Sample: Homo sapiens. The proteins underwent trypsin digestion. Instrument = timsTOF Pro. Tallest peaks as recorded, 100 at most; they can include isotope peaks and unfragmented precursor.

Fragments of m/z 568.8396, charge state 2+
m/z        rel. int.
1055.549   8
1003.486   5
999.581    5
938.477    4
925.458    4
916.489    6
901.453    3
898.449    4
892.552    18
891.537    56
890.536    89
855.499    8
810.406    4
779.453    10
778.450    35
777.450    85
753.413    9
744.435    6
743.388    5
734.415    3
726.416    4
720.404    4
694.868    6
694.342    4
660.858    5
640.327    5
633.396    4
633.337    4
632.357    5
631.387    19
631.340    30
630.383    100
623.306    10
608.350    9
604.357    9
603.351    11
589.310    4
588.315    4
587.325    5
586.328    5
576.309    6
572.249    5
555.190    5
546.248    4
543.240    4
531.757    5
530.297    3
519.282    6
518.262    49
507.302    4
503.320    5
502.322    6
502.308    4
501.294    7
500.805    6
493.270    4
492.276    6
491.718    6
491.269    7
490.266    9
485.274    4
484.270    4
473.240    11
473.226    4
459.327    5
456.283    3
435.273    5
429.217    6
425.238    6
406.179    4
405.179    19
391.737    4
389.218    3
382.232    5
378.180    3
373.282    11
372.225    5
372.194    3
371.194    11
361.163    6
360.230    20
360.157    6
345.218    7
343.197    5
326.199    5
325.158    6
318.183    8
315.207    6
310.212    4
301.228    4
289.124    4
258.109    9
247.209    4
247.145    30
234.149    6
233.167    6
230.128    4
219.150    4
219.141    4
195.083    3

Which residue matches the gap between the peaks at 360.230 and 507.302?
The residue matching the gap of 147.072 is phenylalanine (F), residue mass 147.068.

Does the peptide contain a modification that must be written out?
No modifications to list.

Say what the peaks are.
219.150  a2
247.145  b2
258.109  int. GAE
318.183  int. LFG
360.230  b3
371.194  int. GAEI
372.194  int. GAEI isotope
373.282  y3
389.218  int. LFGA
405.179  int. FGAE
406.179  int. FGAE isotope
502.322  y4
507.302  b4
630.383  y6
631.387  y6 isotope
777.450  y7
778.450  y7 isotope
779.453  y7 2nd isotope
890.536  y8
891.537  y8 isotope

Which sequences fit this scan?
FVLFGAEILK, 98%